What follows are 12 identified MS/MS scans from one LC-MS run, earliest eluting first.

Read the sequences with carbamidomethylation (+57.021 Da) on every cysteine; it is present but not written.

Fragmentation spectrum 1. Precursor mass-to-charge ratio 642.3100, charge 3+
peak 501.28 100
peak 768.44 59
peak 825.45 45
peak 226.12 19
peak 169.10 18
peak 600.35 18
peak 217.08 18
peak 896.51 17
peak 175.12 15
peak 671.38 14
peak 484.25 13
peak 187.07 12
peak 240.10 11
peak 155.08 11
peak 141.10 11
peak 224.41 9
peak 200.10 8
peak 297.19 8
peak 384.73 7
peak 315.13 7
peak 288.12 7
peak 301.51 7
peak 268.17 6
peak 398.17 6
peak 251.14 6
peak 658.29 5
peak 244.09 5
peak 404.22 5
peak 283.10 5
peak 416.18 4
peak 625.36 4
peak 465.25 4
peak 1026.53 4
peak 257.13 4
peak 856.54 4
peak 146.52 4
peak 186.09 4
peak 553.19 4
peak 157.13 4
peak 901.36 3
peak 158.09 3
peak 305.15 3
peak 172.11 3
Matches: {"TDAQGNAGGEQAGPAVPQTR": "99%"}
Modified residues: none
Matched intensity: 87%
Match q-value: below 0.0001
Neutral mass: 1923.908 Da
Interpreted peaks:
mz,ion
501.28,y4
768.44,y7
825.45,y8
226.12,int. PQ
169.10,int. PA
600.35,y5
217.08,b2
896.51,y9
175.12,y1
671.38,y6
484.25,y4-NH3
187.07,int. DA
155.08,int. GP
141.10,int. PA-CO
200.10,int. AQ
384.73,y7^2
315.13,int. DAQ
288.12,b3
268.17,int. PAV
398.17,b4-H2O
251.14,y4^2
658.29,b7
244.09,int. GGE
404.22,y3
416.18,b4
257.13,int. AQG
186.09,int. QG
901.36,b10
158.09,y1-NH3
172.11,int. AQ-CO

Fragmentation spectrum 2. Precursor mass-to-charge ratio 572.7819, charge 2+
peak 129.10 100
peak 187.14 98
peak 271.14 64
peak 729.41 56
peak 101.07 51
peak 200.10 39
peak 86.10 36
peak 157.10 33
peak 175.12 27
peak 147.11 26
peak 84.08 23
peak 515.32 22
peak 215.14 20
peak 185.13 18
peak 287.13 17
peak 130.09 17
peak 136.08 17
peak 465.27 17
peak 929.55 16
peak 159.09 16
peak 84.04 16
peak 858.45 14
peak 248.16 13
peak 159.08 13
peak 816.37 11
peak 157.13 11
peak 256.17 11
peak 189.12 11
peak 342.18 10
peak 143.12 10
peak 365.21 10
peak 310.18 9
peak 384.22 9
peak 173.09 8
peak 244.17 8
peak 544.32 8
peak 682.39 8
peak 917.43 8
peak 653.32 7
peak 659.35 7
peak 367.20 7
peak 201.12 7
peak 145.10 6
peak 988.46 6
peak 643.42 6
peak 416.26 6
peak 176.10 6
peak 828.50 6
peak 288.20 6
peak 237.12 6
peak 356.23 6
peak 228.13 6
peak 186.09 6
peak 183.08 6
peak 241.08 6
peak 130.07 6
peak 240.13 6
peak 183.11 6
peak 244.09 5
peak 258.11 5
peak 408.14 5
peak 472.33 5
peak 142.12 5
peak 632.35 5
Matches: {"GVATYEDVYK": "99%"}
Modified residues: none
Matched intensity: 27%
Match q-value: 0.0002
Neutral mass: 1143.549 Da
Interpreted peaks:
mz,ion
129.10,a2
157.10,b2
147.11,y1
84.08,Imm-K-NH3
130.09,y1-NH3
136.08,Imm-Y
84.04,Imm-E-H2O
816.37,y6
310.18,y2
917.43,y7
653.32,y5
988.46,y8
228.13,b3
408.14,int. YED

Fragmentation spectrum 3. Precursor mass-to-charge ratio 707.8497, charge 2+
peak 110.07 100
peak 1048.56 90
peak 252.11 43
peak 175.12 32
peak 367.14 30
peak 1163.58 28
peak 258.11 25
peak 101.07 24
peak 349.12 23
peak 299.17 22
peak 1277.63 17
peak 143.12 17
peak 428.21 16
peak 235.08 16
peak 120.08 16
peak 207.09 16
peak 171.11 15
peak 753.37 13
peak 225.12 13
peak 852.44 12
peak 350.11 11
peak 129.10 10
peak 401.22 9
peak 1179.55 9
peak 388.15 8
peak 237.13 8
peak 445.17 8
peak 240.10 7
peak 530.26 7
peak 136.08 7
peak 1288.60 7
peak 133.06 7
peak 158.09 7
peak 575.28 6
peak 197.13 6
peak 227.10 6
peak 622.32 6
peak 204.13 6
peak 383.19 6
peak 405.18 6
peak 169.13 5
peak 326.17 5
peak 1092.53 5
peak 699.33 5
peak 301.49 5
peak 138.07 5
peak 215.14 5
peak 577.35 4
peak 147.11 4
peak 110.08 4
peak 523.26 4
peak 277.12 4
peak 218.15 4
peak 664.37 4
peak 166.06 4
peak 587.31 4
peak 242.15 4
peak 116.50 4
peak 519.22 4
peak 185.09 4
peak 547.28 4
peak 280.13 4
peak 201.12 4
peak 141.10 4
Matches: {"HNDPVVMVNAYR": "99%"}
Modified residues: none
Matched intensity: 57%
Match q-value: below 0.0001
Neutral mass: 1413.685 Da
Interpreted peaks:
mz,ion
110.07,Imm-H
1048.56,y9
252.11,b2
175.12,y1
367.14,b3
1163.58,y10
349.12,b3-H2O
1277.63,y11
235.08,b2-NH3
753.37,y6
852.44,y7
350.11,b3-NH3
530.26,b10-H2O^2
136.08,Imm-Y
158.09,y1-NH3
197.13,int. PV
622.32,y5
169.13,int. PV-CO
699.33,parent-NH3^2
523.26,y4

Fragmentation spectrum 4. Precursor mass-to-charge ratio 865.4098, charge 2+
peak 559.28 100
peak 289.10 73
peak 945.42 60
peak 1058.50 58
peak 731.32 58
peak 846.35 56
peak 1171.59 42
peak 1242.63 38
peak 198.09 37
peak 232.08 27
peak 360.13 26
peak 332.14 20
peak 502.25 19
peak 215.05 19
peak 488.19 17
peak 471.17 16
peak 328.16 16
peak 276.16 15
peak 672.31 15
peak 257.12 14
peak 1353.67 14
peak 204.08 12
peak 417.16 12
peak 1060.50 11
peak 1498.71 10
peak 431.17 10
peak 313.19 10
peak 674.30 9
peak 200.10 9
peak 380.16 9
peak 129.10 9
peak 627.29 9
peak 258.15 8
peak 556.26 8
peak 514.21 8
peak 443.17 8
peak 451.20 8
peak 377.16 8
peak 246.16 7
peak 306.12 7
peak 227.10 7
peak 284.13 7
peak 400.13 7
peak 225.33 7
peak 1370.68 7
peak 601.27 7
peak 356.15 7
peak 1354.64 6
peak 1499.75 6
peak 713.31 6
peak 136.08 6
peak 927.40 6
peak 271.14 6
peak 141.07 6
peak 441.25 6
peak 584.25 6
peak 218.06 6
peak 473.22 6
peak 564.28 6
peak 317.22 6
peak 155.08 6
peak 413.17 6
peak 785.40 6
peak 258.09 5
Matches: {"ACGAQALLVDGDGPEEK": "99%"}
Modified residues: only the fixed ones
Matched intensity: 78%
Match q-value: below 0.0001
Neutral mass: 1728.805 Da
Interpreted peaks:
mz,ion
559.28,y5
289.10,b3
945.42,y9
1058.50,y10
731.32,y7
846.35,y8
1171.59,y11
1242.63,y12
232.08,b2
360.13,b4
332.14,a4
502.25,y4
488.19,b5
471.17,b5-NH3
328.16,int. GAQA
276.16,y2
672.31,b7
257.12,int. GAQ
1353.67,y13-NH3
204.08,a2
417.16,int. CGAQ
313.19,int. QAL
674.30,y6
200.10,int. AQ
129.10,y1-H2O
258.15,y2-H2O
227.10,int. PE
284.13,int. GPE
1370.68,y13
356.15,int. PEE
713.31,y7-H2O
927.40,y9-H2O
271.14,int. AQA
218.06,int. CG
473.22,y9^2
155.08,int. GP
413.17,int. GPEE
785.40,b8

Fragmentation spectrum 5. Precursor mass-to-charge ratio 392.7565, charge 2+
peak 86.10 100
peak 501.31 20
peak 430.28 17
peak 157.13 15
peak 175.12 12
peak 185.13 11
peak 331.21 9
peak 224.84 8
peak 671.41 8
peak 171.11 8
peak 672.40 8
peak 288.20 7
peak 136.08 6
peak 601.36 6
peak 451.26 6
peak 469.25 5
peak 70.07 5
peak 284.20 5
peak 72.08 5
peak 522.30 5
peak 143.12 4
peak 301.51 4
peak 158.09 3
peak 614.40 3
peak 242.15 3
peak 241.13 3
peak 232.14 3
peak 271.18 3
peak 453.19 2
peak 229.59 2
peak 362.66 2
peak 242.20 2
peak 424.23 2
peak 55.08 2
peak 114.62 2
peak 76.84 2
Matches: {"LGLAVVGR": "99%"}
Modified residues: none
Matched intensity: 74%
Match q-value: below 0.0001
Neutral mass: 783.498 Da
Interpreted peaks:
mz,ion
86.10,Imm-L/I
501.31,y5
430.28,y4
157.13,int. LA-CO
175.12,y1
185.13,int. LA
331.21,y3
671.41,y7
171.11,b2
284.20,b3
72.08,Imm-V
143.12,a2
158.09,y1-NH3
614.40,y6
242.15,int. GLA
232.14,y2

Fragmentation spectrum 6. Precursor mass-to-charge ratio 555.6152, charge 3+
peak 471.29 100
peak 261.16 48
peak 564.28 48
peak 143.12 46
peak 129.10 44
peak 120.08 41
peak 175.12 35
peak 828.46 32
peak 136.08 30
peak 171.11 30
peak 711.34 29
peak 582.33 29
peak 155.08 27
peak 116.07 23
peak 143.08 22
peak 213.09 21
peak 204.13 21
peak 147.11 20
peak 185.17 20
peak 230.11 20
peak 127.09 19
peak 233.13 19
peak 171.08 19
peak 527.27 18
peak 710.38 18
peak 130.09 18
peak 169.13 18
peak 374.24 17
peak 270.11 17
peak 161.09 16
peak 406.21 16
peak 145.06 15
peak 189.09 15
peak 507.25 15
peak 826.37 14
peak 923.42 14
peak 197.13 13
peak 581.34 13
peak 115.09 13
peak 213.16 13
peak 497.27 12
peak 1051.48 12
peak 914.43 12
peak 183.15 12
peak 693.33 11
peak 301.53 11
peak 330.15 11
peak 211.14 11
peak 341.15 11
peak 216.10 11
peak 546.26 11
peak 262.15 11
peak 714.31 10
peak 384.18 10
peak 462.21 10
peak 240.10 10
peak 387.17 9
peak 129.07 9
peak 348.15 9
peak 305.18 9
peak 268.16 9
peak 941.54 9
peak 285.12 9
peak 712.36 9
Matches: {"SGASVLVAGPDFGTGSSR": "99%"}
Modified residues: none
Matched intensity: 28%
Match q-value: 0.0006
Neutral mass: 1663.824 Da
Interpreted peaks:
mz,ion
564.28,y6
120.08,Imm-F
175.12,y1
711.34,y7
270.11,int. GPD
406.21,y4
145.06,b2
507.25,y5
826.37,y8
923.42,y9
497.27,b6-H2O
1051.48,y11
693.33,y7-H2O
341.15,int. AGPD
216.10,b3
546.26,y6-H2O
262.15,y2
384.18,b5-H2O
462.21,y9^2
285.12,b4-H2O

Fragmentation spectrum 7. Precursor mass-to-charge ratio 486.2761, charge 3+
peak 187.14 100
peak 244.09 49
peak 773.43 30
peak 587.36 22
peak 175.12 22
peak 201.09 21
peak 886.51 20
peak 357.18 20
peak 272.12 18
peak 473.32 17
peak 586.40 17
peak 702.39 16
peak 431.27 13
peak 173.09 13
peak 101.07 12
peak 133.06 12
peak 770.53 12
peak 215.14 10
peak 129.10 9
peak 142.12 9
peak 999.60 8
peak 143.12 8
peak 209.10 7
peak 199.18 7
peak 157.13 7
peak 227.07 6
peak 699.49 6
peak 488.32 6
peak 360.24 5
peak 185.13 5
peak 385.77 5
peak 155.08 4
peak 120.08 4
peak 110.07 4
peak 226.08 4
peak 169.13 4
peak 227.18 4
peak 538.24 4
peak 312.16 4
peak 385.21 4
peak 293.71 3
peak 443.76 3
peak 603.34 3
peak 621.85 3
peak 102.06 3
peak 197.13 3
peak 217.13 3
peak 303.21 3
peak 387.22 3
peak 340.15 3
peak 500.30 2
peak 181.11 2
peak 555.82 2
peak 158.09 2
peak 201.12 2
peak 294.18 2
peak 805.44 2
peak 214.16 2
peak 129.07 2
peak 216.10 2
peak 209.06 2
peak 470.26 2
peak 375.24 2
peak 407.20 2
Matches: {"TIDQLLADGVAGKR": "99%"}
Modified residues: none
Matched intensity: 66%
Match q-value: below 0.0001
Neutral mass: 1455.806 Da
Interpreted peaks:
mz,ion
187.14,a2
244.09,int. DQ
773.43,y8
587.36,y6
175.12,y1
886.51,y9
357.18,int. IDQ
272.12,int. DGV
702.39,y7
431.27,y4
101.07,Imm-Q
215.14,b2
999.60,y10
199.18,int. LL-CO
157.13,int. LA-CO
360.24,y3
185.13,int. LA
227.18,int. LL
312.16,b3-H2O
443.76,y9^2
621.85,y12^2
197.13,b2-H2O
303.21,y2
387.22,y8^2
500.30,y10^2
555.82,y11-NH3^2
158.09,y1-NH3
294.18,y6^2
129.07,int. AG
216.10,int. DQ-CO

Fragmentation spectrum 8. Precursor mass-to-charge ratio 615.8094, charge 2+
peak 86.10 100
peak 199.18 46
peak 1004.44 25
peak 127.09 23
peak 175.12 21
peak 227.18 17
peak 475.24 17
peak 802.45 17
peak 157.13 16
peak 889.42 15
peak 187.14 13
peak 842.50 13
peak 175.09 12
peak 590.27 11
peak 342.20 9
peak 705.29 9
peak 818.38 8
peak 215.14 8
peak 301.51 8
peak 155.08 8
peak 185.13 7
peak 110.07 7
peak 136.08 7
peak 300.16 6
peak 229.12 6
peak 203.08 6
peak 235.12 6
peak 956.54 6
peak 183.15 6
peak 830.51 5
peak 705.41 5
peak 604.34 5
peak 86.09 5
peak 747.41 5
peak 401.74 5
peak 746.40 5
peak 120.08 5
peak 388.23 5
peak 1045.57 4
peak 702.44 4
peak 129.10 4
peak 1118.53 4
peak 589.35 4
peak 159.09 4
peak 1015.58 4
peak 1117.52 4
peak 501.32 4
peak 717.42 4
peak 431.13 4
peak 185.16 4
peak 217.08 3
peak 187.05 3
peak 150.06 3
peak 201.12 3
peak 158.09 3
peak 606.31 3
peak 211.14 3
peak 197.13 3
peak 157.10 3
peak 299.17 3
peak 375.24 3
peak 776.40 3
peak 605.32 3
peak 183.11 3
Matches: {"ILDAIDDWNR": "99%"}
Modified residues: none
Matched intensity: 57%
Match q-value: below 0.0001
Neutral mass: 1229.604 Da
Interpreted peaks:
mz,ion
86.10,Imm-L/I
199.18,a2
1004.44,y8
175.12,y1
227.18,b2
475.24,y3
157.13,int. AI-CO
889.42,y7
590.27,y4
342.20,b3
705.29,y5
818.38,y6
185.13,int. AI
300.16,int. LDA
229.12,int. LD
1118.53,y9 M+1
159.09,Imm-W
1117.52,y9
201.12,int. LD-CO
158.09,y1-NH3

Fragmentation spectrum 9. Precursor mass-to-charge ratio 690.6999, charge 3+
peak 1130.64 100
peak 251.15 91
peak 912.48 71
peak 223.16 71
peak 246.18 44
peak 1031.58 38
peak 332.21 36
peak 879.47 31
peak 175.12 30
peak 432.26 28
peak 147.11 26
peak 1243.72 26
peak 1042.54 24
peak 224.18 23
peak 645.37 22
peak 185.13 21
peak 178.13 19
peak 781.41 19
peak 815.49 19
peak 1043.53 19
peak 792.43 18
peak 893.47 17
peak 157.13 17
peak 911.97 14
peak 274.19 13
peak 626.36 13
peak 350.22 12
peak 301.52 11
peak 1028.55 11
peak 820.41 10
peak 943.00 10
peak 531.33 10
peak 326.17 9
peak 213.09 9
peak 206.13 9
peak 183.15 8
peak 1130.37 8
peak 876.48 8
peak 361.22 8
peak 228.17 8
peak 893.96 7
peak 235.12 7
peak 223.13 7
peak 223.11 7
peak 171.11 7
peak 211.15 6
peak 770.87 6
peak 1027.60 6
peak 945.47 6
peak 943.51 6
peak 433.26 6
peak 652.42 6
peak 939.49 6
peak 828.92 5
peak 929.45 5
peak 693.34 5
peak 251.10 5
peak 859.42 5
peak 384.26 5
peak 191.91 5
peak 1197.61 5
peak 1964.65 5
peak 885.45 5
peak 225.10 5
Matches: {"LGTPHIGPPSAYSFNVASVR": "99%"}
Modified residues: none
Matched intensity: 18%
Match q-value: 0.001
Neutral mass: 2069.078 Da
Interpreted peaks:
mz,ion
879.47,y8
175.12,y1
432.26,y4
1042.54,y9
645.37,y6
792.43,y7
274.19,y2
1028.55,b11
531.33,y5
361.22,y3
171.11,b2
939.49,b10-H2O

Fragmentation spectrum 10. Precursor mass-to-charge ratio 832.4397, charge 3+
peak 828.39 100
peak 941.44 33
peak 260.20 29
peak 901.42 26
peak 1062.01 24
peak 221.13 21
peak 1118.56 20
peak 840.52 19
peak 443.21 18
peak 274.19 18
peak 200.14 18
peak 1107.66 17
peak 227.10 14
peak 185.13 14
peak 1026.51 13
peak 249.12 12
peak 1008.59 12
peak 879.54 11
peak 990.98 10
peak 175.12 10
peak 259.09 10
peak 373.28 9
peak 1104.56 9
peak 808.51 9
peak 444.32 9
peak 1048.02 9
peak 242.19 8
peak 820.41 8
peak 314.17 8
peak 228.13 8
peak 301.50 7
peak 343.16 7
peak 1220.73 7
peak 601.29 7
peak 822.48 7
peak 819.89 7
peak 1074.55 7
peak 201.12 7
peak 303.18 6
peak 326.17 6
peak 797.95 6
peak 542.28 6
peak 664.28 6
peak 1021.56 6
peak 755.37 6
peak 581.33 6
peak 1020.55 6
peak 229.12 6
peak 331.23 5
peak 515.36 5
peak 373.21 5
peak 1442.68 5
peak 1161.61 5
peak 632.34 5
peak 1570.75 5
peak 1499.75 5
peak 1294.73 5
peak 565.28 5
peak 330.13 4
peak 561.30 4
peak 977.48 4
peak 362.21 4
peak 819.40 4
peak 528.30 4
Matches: {"RGFYVYDSGRPELDPEVAALLK": "90%"}
Modified residues: none
Matched intensity: 55%
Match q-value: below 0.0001
Neutral mass: 2494.297 Da
Interpreted peaks:
mz,ion
828.39,b14^2
941.44,b16^2
260.20,y2
901.42,b7
1062.01,b19^2
1118.56,b20^2
840.52,y8
227.10,int. PE
185.13,int. AL
1026.51,b18^2
990.98,b17^2
373.28,y3
444.32,y4
242.19,y2-H2O
601.29,b10^2
819.89,b14-NH3^2
201.12,int. LD-CO
326.17,int. LDP
797.95,y15^2
581.33,int. PEVAAL
229.12,int. LD
515.36,y5
1161.61,y21-NH3^2
1294.73,y12
819.40,b14-H2O^2

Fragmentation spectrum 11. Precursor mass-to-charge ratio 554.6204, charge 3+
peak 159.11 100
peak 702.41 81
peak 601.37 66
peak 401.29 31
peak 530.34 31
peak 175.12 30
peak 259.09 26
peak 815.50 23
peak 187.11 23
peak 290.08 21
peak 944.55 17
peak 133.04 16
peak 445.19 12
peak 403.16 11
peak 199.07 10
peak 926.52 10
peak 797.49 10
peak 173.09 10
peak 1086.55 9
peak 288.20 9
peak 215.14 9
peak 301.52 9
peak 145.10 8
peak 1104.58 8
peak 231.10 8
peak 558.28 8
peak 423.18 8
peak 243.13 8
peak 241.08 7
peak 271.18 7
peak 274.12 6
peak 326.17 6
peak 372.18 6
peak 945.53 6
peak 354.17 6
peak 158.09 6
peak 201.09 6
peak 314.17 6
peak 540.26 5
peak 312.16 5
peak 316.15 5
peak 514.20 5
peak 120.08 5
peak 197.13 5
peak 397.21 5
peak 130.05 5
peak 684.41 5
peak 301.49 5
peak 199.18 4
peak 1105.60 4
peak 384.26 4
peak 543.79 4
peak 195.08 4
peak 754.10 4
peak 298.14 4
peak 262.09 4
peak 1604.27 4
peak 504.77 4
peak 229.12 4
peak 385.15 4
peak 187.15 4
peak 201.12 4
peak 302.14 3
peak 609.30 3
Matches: {"SVEELCELTAELLR": "99%"}
Modified residues: only the fixed ones
Matched intensity: 87%
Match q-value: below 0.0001
Neutral mass: 1660.839 Da
Interpreted peaks:
mz,ion
159.11,a2
702.41,y6
601.37,y5
401.29,y3
530.34,y4
175.12,y1
259.09,int. EE
815.50,y7
187.11,b2
290.08,int. CE
944.55,y8
133.04,Imm-C(cam)
445.19,b4
403.16,int. ELC
926.52,y8-H2O
797.49,y7-H2O
173.09,int. TA
1086.55,y9-H2O
288.20,y2
215.14,int. LT
145.10,int. TA-CO
1104.58,y9
231.10,int. EE-CO
558.28,b5
243.13,int. EL
241.08,int. EE-H2O
271.18,y2-NH3
274.12,int. LC
372.18,int. EEL
354.17,int. EEL-H2O
158.09,y1-NH3
201.09,int. AE
314.17,int. AEL
540.26,b5-H2O
316.15,b3
197.13,int. LT-H2O
684.41,y6-H2O
384.26,y3-NH3
543.79,y9-H2O^2
298.14,b3-H2O
262.09,int. CE-CO
229.12,int. VE
385.15,int. ELC-H2O
201.12,int. VE-CO
302.14,int. TAE

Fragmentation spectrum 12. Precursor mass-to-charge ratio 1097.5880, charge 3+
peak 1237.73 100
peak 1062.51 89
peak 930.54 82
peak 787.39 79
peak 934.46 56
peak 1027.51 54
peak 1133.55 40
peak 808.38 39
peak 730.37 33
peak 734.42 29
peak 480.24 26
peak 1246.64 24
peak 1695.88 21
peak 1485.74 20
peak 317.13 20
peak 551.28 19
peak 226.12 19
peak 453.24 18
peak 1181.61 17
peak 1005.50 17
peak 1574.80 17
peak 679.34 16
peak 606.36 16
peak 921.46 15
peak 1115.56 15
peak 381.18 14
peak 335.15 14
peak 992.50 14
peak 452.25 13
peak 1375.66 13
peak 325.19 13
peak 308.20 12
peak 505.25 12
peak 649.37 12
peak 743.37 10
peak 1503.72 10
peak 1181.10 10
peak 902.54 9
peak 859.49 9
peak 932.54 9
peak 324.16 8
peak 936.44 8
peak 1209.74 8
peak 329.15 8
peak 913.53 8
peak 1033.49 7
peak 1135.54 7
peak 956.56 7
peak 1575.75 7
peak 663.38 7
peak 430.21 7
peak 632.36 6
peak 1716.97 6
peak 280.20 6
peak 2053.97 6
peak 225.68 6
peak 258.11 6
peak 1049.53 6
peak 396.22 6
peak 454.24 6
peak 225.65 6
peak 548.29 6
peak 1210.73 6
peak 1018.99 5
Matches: {"APLPQVQPVPPIPPEGVAQELAGAFGPQGLCR": "99%"}
Modified residues: only the fixed ones
Matched intensity: 75%
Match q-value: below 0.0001
Neutral mass: 3289.742 Da
Interpreted peaks:
mz,ion
1237.73,b12
1062.51,y10
930.54,b9
787.39,y7
934.46,y8
1027.51,y20^2
1133.55,y11
730.37,y6
734.42,b7
480.24,int. PPEGV
1246.64,y12
551.28,int. PPEGVA
226.12,int. PQ
453.24,int. PQVQ
1181.61,y23^2 M+1
1005.50,y9
679.34,y13-H2O^2
606.36,b6
921.46,y18-H2O^2
381.18,int. PPEG
335.15,y2
325.19,int. PQV
308.20,int. PLP
505.25,y4
649.37,int. PQVQPV
743.37,y14-H2O^2
1181.10,y23^2
902.54,a9
324.16,int. PPE
1209.74,a12
329.15,int. AQE
663.38,int. PLPQVQ
430.21,int. FGPQ
1716.97,b17
258.11,int. QE
396.22,int. PQGL

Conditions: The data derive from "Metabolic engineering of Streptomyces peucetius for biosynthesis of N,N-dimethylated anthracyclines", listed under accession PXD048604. This one is from Streptomyces peucetius subsp. caesius. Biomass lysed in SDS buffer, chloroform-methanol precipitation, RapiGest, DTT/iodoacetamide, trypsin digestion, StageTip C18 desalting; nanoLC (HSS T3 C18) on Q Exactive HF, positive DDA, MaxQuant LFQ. Digestion: trypsin. Fragment spectra were generated by HCD and measured on Q Exactive HF.